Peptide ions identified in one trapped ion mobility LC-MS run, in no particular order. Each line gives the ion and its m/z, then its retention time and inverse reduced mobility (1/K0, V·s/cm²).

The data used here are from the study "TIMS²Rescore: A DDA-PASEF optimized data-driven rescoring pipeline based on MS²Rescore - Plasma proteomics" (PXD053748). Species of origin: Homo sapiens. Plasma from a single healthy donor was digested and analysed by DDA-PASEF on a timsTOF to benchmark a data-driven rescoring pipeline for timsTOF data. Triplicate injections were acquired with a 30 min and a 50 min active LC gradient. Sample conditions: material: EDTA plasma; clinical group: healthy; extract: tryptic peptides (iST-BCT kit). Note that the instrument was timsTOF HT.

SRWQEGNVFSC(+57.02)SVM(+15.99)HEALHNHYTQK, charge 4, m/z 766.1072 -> 1/K0 0.991, RT 36.5 min
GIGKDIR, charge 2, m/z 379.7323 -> 1/K0 0.752, RT 7.5 min
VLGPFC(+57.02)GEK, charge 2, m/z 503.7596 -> 1/K0 0.851, RT 33.8 min
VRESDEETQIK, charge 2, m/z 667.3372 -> 1/K0 0.958, RT 8.7 min
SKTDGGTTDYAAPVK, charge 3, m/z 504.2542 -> 1/K0 0.822, RT 15.3 min
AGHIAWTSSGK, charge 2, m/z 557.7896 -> 1/K0 0.856, RT 15.4 min
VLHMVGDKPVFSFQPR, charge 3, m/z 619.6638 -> 1/K0 0.833, RT 51.5 min
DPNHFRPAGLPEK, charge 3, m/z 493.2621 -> 1/K0 0.787, RT 24.9 min
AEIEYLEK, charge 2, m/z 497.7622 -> 1/K0 0.846, RT 30.8 min
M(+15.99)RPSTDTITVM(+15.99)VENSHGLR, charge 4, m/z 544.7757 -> 1/K0 0.844, RT 33.9 min
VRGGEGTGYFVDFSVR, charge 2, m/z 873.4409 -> 1/K0 1.110, RT 47.6 min
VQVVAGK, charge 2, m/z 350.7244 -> 1/K0 0.747, RT 9.6 min
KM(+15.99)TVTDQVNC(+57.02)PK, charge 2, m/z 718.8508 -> 1/K0 0.987, RT 10.7 min
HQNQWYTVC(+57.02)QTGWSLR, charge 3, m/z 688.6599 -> 1/K0 0.955, RT 47.7 min
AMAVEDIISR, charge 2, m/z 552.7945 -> 1/K0 0.887, RT 46.1 min
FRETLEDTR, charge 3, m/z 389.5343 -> 1/K0 0.741, RT 17.3 min
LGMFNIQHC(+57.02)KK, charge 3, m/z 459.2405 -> 1/K0 0.760, RT 27.3 min
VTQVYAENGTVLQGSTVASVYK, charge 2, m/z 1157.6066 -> 1/K0 1.262, RT 47.2 min
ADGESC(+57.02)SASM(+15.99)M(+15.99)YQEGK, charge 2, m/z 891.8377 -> 1/K0 1.021, RT 9.1 min
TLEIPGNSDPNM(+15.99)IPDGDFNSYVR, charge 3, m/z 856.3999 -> 1/K0 0.963, RT 49.5 min
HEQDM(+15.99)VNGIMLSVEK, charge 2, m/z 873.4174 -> 1/K0 1.083, RT 43.0 min
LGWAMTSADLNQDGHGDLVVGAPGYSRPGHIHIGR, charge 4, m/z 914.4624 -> 1/K0 1.104, RT 47.9 min
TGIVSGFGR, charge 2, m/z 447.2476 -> 1/K0 0.775, RT 33.2 min
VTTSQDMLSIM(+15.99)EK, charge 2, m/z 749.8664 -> 1/K0 1.021, RT 38.2 min
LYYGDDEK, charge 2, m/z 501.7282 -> 1/K0 0.868, RT 15.4 min
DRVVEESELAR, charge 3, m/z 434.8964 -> 1/K0 0.765, RT 20.3 min
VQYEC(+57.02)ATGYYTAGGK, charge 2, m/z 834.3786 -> 1/K0 1.040, RT 29.8 min
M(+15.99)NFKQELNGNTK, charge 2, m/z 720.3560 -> 1/K0 0.990, RT 15.6 min
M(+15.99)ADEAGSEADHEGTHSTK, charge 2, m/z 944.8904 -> 1/K0 1.142, RT 5.5 min
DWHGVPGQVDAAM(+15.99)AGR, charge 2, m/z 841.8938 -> 1/K0 1.047, RT 34.7 min
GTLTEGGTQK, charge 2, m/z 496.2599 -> 1/K0 0.819, RT 7.0 min
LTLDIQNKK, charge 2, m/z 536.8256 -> 1/K0 0.899, RT 26.3 min
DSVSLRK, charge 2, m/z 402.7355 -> 1/K0 0.764, RT 7.7 min
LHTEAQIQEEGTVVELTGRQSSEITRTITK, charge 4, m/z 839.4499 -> 1/K0 1.058, RT 46.7 min
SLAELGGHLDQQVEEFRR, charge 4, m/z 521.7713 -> 1/K0 0.824, RT 47.0 min
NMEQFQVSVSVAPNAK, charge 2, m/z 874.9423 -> 1/K0 1.103, RT 47.0 min
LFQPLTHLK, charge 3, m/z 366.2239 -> 1/K0 0.716, RT 42.9 min
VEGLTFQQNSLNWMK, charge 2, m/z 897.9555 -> 1/K0 1.139, RT 50.9 min
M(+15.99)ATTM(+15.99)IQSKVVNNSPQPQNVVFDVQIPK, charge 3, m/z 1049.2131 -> 1/K0 1.081, RT 49.1 min
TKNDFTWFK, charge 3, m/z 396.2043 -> 1/K0 0.745, RT 43.8 min
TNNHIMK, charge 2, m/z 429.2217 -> 1/K0 0.809, RT 5.6 min
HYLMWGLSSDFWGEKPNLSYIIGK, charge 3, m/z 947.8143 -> 1/K0 1.058, RT 51.7 min
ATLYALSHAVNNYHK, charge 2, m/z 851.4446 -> 1/K0 1.160, RT 36.5 min
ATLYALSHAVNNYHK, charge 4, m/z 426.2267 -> 1/K0 0.750, RT 36.5 min
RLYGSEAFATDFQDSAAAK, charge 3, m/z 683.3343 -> 1/K0 0.901, RT 45.3 min
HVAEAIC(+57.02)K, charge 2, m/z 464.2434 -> 1/K0 0.803, RT 7.7 min
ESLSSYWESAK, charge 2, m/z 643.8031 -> 1/K0 0.954, RT 43.9 min
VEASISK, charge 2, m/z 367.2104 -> 1/K0 0.740, RT 9.0 min
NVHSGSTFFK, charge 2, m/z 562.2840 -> 1/K0 0.865, RT 20.8 min
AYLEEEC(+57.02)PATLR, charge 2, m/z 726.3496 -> 1/K0 0.997, RT 37.5 min
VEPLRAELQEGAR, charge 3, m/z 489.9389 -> 1/K0 0.799, RT 30.0 min
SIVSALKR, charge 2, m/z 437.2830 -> 1/K0 0.806, RT 22.8 min
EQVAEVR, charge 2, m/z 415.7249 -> 1/K0 0.834, RT 9.4 min